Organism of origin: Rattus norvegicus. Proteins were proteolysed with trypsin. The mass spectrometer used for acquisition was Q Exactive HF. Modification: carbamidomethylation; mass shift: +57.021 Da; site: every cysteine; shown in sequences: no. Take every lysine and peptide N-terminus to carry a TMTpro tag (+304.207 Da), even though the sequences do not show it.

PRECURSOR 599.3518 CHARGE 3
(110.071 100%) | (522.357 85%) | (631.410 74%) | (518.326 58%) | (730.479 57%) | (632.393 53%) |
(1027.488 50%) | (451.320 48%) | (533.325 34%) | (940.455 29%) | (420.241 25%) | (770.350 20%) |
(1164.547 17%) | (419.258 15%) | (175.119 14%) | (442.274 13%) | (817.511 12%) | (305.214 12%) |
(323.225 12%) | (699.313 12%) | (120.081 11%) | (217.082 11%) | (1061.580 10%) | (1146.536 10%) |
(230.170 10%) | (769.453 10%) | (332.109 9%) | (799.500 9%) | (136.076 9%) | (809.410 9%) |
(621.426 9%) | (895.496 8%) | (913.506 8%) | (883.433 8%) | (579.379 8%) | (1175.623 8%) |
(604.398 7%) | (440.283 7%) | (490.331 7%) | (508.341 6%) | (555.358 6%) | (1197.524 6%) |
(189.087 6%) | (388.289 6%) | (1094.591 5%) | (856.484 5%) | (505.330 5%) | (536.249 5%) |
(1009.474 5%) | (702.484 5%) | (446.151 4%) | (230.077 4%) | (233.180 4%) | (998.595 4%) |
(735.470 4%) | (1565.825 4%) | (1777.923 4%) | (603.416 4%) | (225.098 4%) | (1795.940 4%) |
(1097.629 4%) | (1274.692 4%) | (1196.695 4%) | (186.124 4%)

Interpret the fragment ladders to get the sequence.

The precursor at m/z 599.3518 with charge 3+ has a neutral mass of 1795.034 Da.

For the y series, read from the C-terminus and start from water plus a proton (19.018):
y1 451.320: +432.302 = K(+304.21)
y2 522.357: +71.037 = A
y3 621.426: +99.069 = V
y4 735.470: +114.044 = N
Gap between the last y ion and the whole peptide (MH+): 1060.57 = an unresolved gap

The b series is read from the N-terminus and starts from a proton (1.007):
b1 419.258: +418.251 = N with the terminal +304.21
b2 518.326: +99.068 = V
b3 631.410: +113.084 = L/I
b4 730.479: +99.069 = V
b5 817.511: +87.032 = S
b7 1061.580: +244.069 = perhaps D + E, or M(+15.99) + P (order unknown)
b8 1175.623: +114.043 = N
b9 1274.692: +99.069 = V
Step from the final b ion to the whole peptide (MH+ - H2O): 503.34 = perhaps A + K(+304.21) (order unknown)

Combined: NVLVS<gap 244.069>NVAK. These steps give only the mass of each gap. I and L are not distinguished.

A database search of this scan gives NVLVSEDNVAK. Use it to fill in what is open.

ED accounts for the 244.069 gap (calc. 244.070).
Its calculated mass is 1795.034 Da, and the precursor gives 1795.034.

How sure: very high, 99%
Fragment assignments: 189.087 is int SE-CO, 217.082 is int SE, 230.077 is int DN, 305.214 is intact tag, 332.109 is int SED, 419.258 is b(1)+, 446.151 is int SEDN, 451.320 is y(1)+, 490.331 is a(2)+, 505.330 is y(2)-NH3+, 518.326 is b(2)+, 522.357 is y(2)+, 603.416 is a(3)+, 604.398 is y(3)-NH3+, 621.426 is y(3)+, 631.410 is b(3)+, 702.484 is a(4)+, 730.479 is b(4)+, 735.470 is y(4)+, 799.500 is b(5)-H2O+, 817.511 is b(5)+, 1061.580 is b(7)+, 1175.623 is b(8)+, 1274.692 is b(9)+
Probably co-isolated: DIVHSGLAYTMER (3+), giving 175.119 is y(1)+, 533.325 is b(2)+, 536.249 is y(4)+, 632.393 is b(3)+, 699.313 is y(5)+, 769.453 is b(4)+, 770.350 is y(6)+, 856.484 is b(5)+, 883.433 is y(7)+, 913.506 is b(6)+, 940.455 is y(8)+, 1027.488 is y(9)+, 1097.629 is b(8)+, 1164.547 is y(10)+